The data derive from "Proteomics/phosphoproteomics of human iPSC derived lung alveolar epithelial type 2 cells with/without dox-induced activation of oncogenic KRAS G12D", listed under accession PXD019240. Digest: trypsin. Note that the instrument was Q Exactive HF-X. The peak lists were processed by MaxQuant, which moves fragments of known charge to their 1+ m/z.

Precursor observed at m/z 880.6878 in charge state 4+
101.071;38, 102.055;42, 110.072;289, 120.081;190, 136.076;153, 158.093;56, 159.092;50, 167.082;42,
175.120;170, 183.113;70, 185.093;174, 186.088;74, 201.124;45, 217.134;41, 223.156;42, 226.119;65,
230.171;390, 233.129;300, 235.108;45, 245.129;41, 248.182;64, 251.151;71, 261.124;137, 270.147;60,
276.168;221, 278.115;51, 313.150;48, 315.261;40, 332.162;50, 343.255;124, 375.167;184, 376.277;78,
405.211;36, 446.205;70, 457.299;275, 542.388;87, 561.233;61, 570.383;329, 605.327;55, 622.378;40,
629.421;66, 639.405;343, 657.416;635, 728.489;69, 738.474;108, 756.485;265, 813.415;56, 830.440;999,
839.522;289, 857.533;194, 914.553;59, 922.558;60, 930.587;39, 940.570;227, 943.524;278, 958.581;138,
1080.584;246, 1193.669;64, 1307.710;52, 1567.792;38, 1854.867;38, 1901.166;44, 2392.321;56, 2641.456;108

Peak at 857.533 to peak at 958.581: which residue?
They sit 101.048 apart, and that matches threonine (T) (residue mass 101.048).

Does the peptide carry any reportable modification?
Modified: yes (a TMT 6/10/11-plex tag on the N-terminus).

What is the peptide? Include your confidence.
1. [+229.1629]-LNLSVTTPYNADFDGDEMNLHLPQSLETR (0.99)

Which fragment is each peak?
830.440 y7, 657.416 b4, 230.171 tag ion, 639.405 b4-H2O, 570.383 b3, 233.129 internal-PY-CO, 110.072 H immonium, 839.522 b6-H2O, 943.524 y8, 457.299 b2, 756.485 b5, 1080.584 y9, 940.570 b7-H2O, 276.168 y2, 857.533 b6, 120.081 F immonium, 375.167 internal-PYN, 175.120 y1, 136.076 Y immonium, 958.581 b7, 261.124 internal-PY, 343.255 b1, 738.474 b5-H2O, 542.388 a3, 186.088 internal-NA, 251.151 internal-LH, 183.113 internal-LS-H2O, 446.205 internal-PYNA, 728.489 a5, 629.421 a4, 226.119 internal-PQ, 1193.669 y10, 561.233 internal-PYNAD, 158.093 y1-NH3, 813.415 y7-NH3, 605.327 y5, 1307.710 y11, 278.115 internal-YN, 313.150 internal-PQS, 201.124 internal-LS, 223.156 internal-LH-CO, 102.055 E immonium, 315.261 a1, 930.587 a7, 1567.792 y13, 101.071 Q immonium, 1854.867 y16, 405.211 y3

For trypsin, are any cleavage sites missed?
Missed cleavages: none.